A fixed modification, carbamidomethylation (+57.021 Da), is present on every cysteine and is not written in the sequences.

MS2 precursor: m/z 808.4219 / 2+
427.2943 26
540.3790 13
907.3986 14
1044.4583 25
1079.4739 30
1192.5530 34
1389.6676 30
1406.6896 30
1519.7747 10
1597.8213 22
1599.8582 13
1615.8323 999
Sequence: LIVVFHTDGVDSGEK
Chance of being right: 0.60
Measured neutral mass: 1614.829 Da
Fragment assignments: y9 907.3986, y10 1044.4583, y13 1389.6676, prec 1615.8323

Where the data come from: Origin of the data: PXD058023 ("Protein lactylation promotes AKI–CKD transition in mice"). Taxonomy: Mus musculus. Conditions of this sample: material: kidney. Protein digestion was performed with trypsin. Instrument | timsTOF Pro. Fragment peaks have been charge-reduced to 1+ wherever their charge could be determined.